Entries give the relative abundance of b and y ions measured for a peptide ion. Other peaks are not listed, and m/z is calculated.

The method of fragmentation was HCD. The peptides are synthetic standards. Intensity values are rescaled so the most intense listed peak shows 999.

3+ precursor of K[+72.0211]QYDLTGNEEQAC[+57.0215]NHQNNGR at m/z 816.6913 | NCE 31
* 175.12	517 (y1)
* 232.14	74 (y2)
* 329.18	999 (b2)
* 346.18	143 (y3)
* 460.23	514 (y4)
* 492.25	246 (b3)
* 588.28	893 (y5)
* 607.27	244 (b4)
* 625.78	7 (b10 2+)
* 725.33	124 (b12 2+)
* 725.34	124 (y6)
* 814.33	146 (y14 2+)
* 839.39	281 (y7)
* 1108.97	81 (b18 2+)
* 1627.66	7 (y14)

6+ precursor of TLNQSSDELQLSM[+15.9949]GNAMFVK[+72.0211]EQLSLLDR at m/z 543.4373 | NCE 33
* 175.12	999 (y1)
* 215.14	385 (b2)
* 290.15	169 (y2)
* 329.18	35 (b3)
* 403.23	345 (y3)
* 422.75	192 (y7 2+)
* 516.31	392 (y4)
* 716.43	365 (y6)
* 844.49	225 (y7)
* 988.46	720 (b9)

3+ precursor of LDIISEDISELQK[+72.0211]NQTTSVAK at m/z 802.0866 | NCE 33
* 147.11	378 (y1)
* 218.15	509 (y2)
* 229.12	610 (b2)
* 317.22	135 (y3)
* 342.20	999 (b3)
* 404.25	348 (y4)
* 455.29	140 (b4)
* 505.30	238 (y5)
* 524.79	97 (y9 2+)
* 542.32	74 (b5)
* 606.35	532 (y6)
* 671.36	80 (b6)
* 734.40	363 (y7)
* 786.39	252 (b7)
* 848.45	848 (y8)
* 899.47	132 (b8)
* 1048.56	882 (y9)
* 1115.55	175 (b10)
* 1176.62	369 (y10)
* 1228.63	94 (b11)
* 1289.71	310 (y11)
* 1418.75	95 (y12)
* 1505.78	265 (y13)

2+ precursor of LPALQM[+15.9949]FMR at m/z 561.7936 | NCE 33
* 175.12	417 (y1)
* 211.14	334 (b2)
* 282.18	325 (b3)
* 306.16	71 (y2)
* 395.27	41 (b4)
* 421.21	50 (y6 2+)
* 453.23	57 (y3)
* 505.25	999 (y8 2+)
* 600.26	164 (y4)
* 728.32	375 (y5)
* 841.41	453 (y6)
* 912.44	493 (y7)
* 1009.50	186 (y8)

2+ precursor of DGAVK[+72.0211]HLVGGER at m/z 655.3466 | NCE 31
* 173.06	137 (b2)
* 175.12	632 (y1)
* 244.09	999 (b3)
* 304.16	83 (y2)
* 343.16	146 (b4)
* 361.18	140 (y3)
* 397.21	56 (b7 2+)
* 418.20	241 (y4)
* 475.26	10 (b9 2+)
* 484.27	391 (y8 2+)
* 517.27	376 (y5)
* 533.80	109 (y9 2+)
* 543.28	319 (b5)
* 568.29	158 (b11 2+)
* 569.32	43 (y10 2+)
* 597.83	139 (y11 2+)
* 630.36	285 (y6)
* 680.34	84 (b6)
* 767.42	731 (y7)
* 793.42	167 (b7)
* 949.51	52 (b9)
* 967.53	199 (y8)
* 1066.60	10 (y9)
* 1135.57	59 (b11)